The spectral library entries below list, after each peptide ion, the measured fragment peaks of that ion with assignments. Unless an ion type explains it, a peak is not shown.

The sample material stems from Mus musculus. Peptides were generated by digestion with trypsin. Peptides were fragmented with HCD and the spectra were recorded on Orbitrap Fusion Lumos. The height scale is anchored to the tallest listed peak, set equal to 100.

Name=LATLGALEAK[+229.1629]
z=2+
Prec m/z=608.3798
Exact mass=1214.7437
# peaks
> 143.12 1.5 [int. LG-CO]
> 155.08 1.3 [int. AT-H2O]
> 157.13 12.6 [a2]
> 171.11 5.2 [int. LG]
> 173.09 4.9 [int. AT]
> 185.13 25.5 [b2]
> 187.14 17.3 [int. TL-CO]
> 197.13 5.9 [int. TL-H2O]
> 215.14 8.8 [int. TL]
> 230.17 17.7 [intact tag]
> 242.15 16.7 [int. LGA]
> 243.13 4.0 [int. LE]
> 254.15 4.4 [int. TLG-H2O]
> 268.17 32.2 [b3-H2O]
> 272.16 9.6 [int. TLG]
> 286.18 22.6 [b3]
> 314.17 1.3 [int. ALE]
> 343.20 9.1 [int. ATLG]
> 355.23 2.7 [int. LGAL]
> 371.19 2.5 [int. GALE]
> 376.28 37.1 [y1]
> 381.25 3.7 [b4-H2O]
> 428.29 1.8 [a5]
> 438.27 7.4 [b5-H2O]
> 447.31 73.2 [y2]
> 456.28 3.3 [b5]
> 499.32 1.9 [a6]
> 509.31 8.3 [b6-H2O]
> 527.32 1.6 [b6]
> 558.35 9.7 [y3-H2O]
> 576.36 80.7 [y3]
> 671.43 2.0 [y4-H2O]
> 689.44 66.8 [y4]
> 742.47 1.4 [y5-H2O]
> 760.48 33.0 [y5]
> 799.49 4.2 [y6-H2O]
> 817.50 100.0 [y6]
> 912.57 1.1 [y7-H2O]
> 930.58 15.3 [y7]
> 1031.63 5.2 [y8]
> 1102.67 1.1 [y9]
END
Match probability: 0.99

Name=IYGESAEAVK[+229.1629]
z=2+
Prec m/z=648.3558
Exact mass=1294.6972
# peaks
> 136.08 73.7 [imm Y]
> 141.07 2.2 [int. SA-H2O]
> 159.08 8.3 [int. SA]
> 173.09 1.3 [int. AE-CO]
> 187.07 10.4 [int. GE]
> 193.10 2.6 [int. YG-CO]
> 199.07 3.2 [int. ES-H2O]
> 201.09 5.9 [int. AE]
> 217.08 2.8 [int. ES]
> 221.09 17.1 [int. YG]
> 230.17 25.4 [intact tag]
> 249.16 60.5 [a2]
> 256.09 12.1 [int. GES-H2O]
> 270.11 5.1 [int. ESA-H2O]
> 272.12 3.5 [int. AEA]
> 274.10 11.2 [int. GES]
> 277.15 20.7 [b2]
> 288.12 8.4 [int. ESA]
> 300.16 1.2 [int. EAV]
> 334.18 17.0 [b3]
> 345.14 3.5 [int. GESA]
> 350.13 13.4 [int. YGE]
> 359.16 6.2 [int. SAEA]
> 359.25 2.3 [y1-NH3]
> 376.28 100.0 [y1]
> 437.17 4.1 [int. YGES]
> 475.34 70.6 [y2]
> 546.38 89.7 [y3]
> 657.41 14.6 [y4-H2O]
> 675.42 67.0 [y4]
> 746.46 43.5 [y5]
> 815.48 5.0 [y6-H2O]
> 833.49 62.0 [y6]
> 944.53 2.6 [y7-H2O]
> 962.53 10.4 [y7]
> 1001.55 6.3 [y8-H2O]
> 1019.56 57.8 [y8]
> 1182.62 6.6 [y9]
END
Match probability: 0.99

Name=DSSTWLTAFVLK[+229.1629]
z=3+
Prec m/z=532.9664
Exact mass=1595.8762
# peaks
> 120.08 36.8 [imm F]
> 145.10 1.2 [int. TA-CO]
> 159.09 11.1 [imm W]
> 173.09 1.2 [int. TA]
> 175.07 10.3 [a2]
> 185.06 3.2 [b2-H2O]
> 191.12 2.5 [int. AF-CO]
> 197.13 1.9 [int. LT-H2O]
> 203.07 5.3 [b2]
> 215.14 1.2 [int. LT]
> 219.11 1.9 [int. AF]
> 219.15 5.7 [int. FV-CO]
> 230.17 9.0 [intact tag]
> 245.18 1.3 [y2^2+]
> 247.14 1.1 [int. FV]
> 260.14 2.6 [int. TW-CO]
> 270.12 1.3 [int. TW-H2O]
> 272.09 4.0 [b3-H2O]
> 272.18 3.4 [int. WL-CO]
> 288.13 4.5 [int. TW]
> 300.17 2.6 [int. WL]
> 320.16 3.2 [int. TAF]
> 357.16 3.4 [int. STW-H2O]
> 359.25 1.9 [y1-NH3]
> 373.14 5.2 [b4-H2O]
> 375.17 1.6 [int. STW]
> 376.28 69.2 [y1]
> 383.21 4.3 [int. TWL-H2O]
> 391.15 1.3 [b4]
> 401.22 2.3 [int. TWL]
> 489.36 100.0 [y2]
> 549.23 1.7 [a5]
> 559.21 5.2 [b5-H2O]
> 577.22 2.0 [b5]
> 588.43 30.8 [y3]
> 672.30 2.3 [b6-H2O]
> 735.50 15.2 [y4]
> 773.35 2.3 [b7-H2O]
> 806.53 6.2 [y5]
> 844.38 3.3 [b8-H2O]
> 907.58 6.2 [y6]
> 1020.66 1.1 [y7]
END
Match probability: 0.99

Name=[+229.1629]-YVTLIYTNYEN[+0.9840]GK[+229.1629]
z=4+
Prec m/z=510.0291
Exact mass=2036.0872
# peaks
> 136.08 79.6 [imm Y]
> 198.09 1.7 [int. TN-H2O]
> 216.10 9.5 [int. TN]
> 217.15 1.9 [y2^2+]
> 230.17 25.2 [intact tag]
> 237.12 5.7 [int. YT-CO]
> 247.11 9.0 [int. YT-H2O]
> 249.16 5.9 [int. IY-CO]
> 250.12 7.3 [int. NY-CO]
> 265.12 7.8 [int. YT]
> 274.67 2.4 [y3^2+]
> 277.15 3.6 [int. IY]
> 278.11 2.8 [int. NY]
> 293.11 2.9 [int. YE]
> 361.15 6.5 [int. YTN-H2O]
> 365.24 7.3 [a1]
> 376.28 26.3 [y1]
> 379.16 9.2 [int. YTN]
> 393.23 30.2 [b1]
> 407.16 1.9 [int. NYE]
> 433.30 89.3 [y2]
> 464.31 7.6 [a2]
> 492.30 38.2 [b2]
> 530.31 7.1 [y3-H2O]
> 531.30 6.0 [y3-NH3]
> 542.22 2.0 [int. YTNY]
> 548.32 99.4 [y3]
> 565.35 5.8 [a3]
> 575.34 44.1 [b3-H2O]
> 593.35 85.7 [b3]
> 659.36 16.5 [y4-H2O]
> 677.37 26.5 [y4]
> 678.44 11.6 [a4]
> 688.42 21.9 [b4-H2O]
> 706.43 100.0 [b4]
> 791.52 4.2 [a5]
> 801.51 2.4 [b5-H2O]
> 819.52 57.1 [b5]
> 822.42 1.6 [y5-H2O]
> 840.43 8.5 [y5]
> 937.45 1.9 [y6-NH3]
> 954.47 4.5 [y6]
> 982.58 8.6 [b6]
> 1055.52 2.1 [y7]
> 1065.62 5.8 [b7-H2O]
> 1083.63 1.9 [b7]
> 1197.67 1.7 [b8]
END
Match probability: 0.99